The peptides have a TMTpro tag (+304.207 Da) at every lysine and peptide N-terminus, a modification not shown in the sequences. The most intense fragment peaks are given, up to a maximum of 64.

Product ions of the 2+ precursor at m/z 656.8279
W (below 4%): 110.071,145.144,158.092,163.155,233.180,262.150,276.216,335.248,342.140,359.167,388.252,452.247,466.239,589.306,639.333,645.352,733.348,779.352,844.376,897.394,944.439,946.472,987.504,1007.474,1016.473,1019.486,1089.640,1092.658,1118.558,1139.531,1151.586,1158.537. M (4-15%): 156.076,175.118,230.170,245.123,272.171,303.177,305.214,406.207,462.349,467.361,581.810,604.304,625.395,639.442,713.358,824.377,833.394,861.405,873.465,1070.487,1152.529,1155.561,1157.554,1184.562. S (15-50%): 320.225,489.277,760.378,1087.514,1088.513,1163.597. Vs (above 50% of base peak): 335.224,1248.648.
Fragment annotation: 175.118 is y1 +R | 262.150 is y2 +S | 489.277 is y4 +LN | 604.304 is y5 +D | 733.348 is y6 +E | 861.405 is y7 +Q | 452.247 is b1 +M[+15.9949] | 824.377 is b4 +QED | 158.092 is y1-NH3 | 245.123 is y2-NH3 | 359.167 is y3-NH3 | 844.376 is y7-NH3 | 645.352 is b3-CH4SO | 760.378 is b4-CH4SO | 873.465 is b5-CH4SO | 987.504 is b6-CH4SO | 305.214 is intact tag
Peptide: M[+15.9949]QEDLNSR
ID confidence: 99%
Modifications: oxidation on M1
Formula: C46[13C]7H90N14[15N]2O20S
Matched intensity: 23%
Protein: Microtubule-actin cross-linking factor 1, isoforms 1/2/3/4 (Macf1, Q9QXZ0)
Location: 4512-4519
Organism: Mus musculus
Observed mass: 1311.641 Da
Order taken from the database: L5-N6

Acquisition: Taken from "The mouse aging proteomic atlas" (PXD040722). In terms of species, the sample is from Mus musculus. Conditions of this sample: strain: C57BL/6J; genotype: wild type; mixed in run: ages 6, 15, 24 and 30 months. Enzyme used for proteolysis: trypsin. MS instrument: Orbitrap Fusion Lumos.